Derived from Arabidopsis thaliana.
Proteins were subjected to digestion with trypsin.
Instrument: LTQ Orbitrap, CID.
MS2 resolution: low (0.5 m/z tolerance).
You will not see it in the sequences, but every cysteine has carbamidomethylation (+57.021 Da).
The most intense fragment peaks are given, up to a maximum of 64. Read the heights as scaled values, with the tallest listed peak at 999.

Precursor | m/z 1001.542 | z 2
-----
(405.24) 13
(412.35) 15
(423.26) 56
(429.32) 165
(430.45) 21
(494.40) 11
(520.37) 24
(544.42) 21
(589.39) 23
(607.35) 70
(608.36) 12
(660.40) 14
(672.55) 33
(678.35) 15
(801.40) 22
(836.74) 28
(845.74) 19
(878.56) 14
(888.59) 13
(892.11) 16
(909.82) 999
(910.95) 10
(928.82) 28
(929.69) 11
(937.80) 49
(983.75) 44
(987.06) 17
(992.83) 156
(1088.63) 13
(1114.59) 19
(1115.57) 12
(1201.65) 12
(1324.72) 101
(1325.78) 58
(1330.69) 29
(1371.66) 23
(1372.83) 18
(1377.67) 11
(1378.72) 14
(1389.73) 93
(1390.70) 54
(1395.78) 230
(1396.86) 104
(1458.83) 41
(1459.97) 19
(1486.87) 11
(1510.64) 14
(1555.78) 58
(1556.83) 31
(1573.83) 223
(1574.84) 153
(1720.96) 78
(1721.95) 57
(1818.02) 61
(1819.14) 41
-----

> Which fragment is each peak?
* 429.32 = y4
* 430.45 = y4 13C
* 544.42 = y5
* 589.39 = b6-H2O
* 607.35 = b6
* 608.36 = b6 13C
* 672.55 = y6
* 678.35 = b7
* 801.40 = y7
* 909.82 = y17++
* 992.83 = p-H2O++
* 1088.63 = b11
* 1201.65 = b12
* 1324.72 = y12
* 1325.78 = y12 13C
* 1330.69 = b13
* 1395.78 = y13
* 1396.86 = y13 13C
* 1458.83 = b14
* 1459.97 = b14 13C
* 1555.78 = b15-H2O
* 1573.83 = b15
* 1574.84 = b15 13C
* 1720.96 = y16
* 1721.95 = y16 13C
* 1818.02 = y17
* 1819.14 = y17 13C

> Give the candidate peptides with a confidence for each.
SPPPLDAPLSIIEKDPNAK - 0.99

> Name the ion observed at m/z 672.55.
What appears at m/z 672.55 is y6, namely the last 6 residues (KDPNAK), charge 1+.

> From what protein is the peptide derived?
Phototropin-2 (PHOT2, P93025), residues 876 to 894.